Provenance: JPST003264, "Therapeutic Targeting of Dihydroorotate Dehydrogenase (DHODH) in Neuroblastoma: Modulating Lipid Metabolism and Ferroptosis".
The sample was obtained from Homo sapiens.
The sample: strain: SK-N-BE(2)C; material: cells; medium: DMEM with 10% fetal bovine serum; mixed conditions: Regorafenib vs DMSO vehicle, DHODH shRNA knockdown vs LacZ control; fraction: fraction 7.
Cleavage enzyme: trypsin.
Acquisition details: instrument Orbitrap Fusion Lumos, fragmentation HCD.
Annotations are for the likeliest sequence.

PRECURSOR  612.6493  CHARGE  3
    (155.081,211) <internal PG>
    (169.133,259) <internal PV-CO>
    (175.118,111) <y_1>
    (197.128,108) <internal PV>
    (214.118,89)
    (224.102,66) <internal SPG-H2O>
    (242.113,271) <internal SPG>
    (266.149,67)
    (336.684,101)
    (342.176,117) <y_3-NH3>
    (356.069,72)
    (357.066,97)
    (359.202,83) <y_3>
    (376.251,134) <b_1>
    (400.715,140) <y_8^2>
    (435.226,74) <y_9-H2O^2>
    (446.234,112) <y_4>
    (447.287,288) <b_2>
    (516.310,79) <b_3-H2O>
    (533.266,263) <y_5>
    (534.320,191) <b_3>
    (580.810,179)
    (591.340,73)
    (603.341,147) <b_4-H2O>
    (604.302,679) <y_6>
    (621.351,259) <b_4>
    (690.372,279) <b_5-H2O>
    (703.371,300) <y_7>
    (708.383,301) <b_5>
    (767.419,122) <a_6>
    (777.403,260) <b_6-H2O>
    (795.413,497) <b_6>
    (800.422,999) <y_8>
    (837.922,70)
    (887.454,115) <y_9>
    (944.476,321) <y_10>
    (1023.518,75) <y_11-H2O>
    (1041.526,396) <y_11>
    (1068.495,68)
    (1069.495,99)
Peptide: (tmtpro)-AASSSSPGSPVASSPSR, confident
Formula: C69[13C]7H127N21[15N]2O29
Calculated monoisotopic mass: 1834.9346 Da
Precursor mass error: -4.6 ppm
Explained intensity: 89%
Protein: Golgi-specific brefeldin A-resistance guanine nucleotide exchange factor 1 (GBF1, Q92538)
Position in protein: 1777-1793
Species: Homo sapiens
Measured neutral mass: 1834.926 Da
Stretches of unproven order: P15-S16